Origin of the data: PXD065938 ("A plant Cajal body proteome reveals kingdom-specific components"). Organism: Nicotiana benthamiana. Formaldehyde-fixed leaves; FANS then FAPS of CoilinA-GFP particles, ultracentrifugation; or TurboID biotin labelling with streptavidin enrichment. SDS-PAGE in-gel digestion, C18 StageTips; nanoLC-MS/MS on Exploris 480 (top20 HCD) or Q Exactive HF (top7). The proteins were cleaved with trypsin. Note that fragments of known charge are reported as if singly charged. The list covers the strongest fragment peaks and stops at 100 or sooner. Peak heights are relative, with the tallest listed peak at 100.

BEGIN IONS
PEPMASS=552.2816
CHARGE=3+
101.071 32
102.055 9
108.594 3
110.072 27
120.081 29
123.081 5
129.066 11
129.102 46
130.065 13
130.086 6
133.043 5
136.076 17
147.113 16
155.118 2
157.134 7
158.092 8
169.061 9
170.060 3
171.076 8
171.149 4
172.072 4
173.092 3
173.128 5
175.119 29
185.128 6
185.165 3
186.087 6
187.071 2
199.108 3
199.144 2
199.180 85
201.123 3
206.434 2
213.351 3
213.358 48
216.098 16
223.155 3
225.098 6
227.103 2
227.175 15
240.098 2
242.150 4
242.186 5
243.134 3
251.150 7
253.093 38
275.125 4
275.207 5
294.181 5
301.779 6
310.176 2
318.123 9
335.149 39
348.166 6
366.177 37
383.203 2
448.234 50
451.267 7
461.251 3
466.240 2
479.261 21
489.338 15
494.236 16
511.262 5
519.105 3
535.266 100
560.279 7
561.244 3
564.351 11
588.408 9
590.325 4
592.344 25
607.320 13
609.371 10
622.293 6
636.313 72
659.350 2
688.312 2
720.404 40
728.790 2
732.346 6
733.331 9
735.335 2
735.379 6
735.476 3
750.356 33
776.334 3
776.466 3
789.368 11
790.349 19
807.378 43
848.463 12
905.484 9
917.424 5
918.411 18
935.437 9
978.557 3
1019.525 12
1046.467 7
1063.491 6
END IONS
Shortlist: {"LIDHLQQGNTSLC(cam)R": 0.99}
Theoretical neutral mass: 1653.8257 Da | Mass error: -1.6 ppm | Backbone bonds with an ion: 11 of 13 | Neutral mass: 1653.823 Da
Peak labels: 101.07: immonium Q, 110.07: immonium H, 133.04: immonium C(cam), 158.09: y1-NH3+, 172.07: int(GN), 173.13: int(SL-CO), 175.12: y1+, 186.09: int(QG), 199.18: a2+, 201.12: int(SL), 216.10: int(NT), 223.16: int(HL-CO), 225.10: int(DH-CO), 227.18: b2+, 242.15: int(LQ), 251.15: int(HL), 253.09: int(DH), 318.12: y2-NH3+, 335.15: y2+, 366.18: int(IDH), 448.23: y3+, 451.27: a4+, 461.25: b4-H2O+, 479.26: b4+, 494.24: int(DHLQ), 535.27: y4+, 564.35: a5+, 592.34: b5+, 636.31: y5+, 720.40: b6+, 732.35: y6-H2O+, 733.33: y6-NH3+, 750.36: y6+, 789.37: y7-H2O+, 790.35: y7-NH3+, 807.38: y7+, 848.46: b7+, 905.48: b8+, 917.42: y8-H2O+, 918.41: y8-NH3+, 935.44: y8+, 1019.53: b9+, 1046.47: y9-NH3+, 1063.49: y9+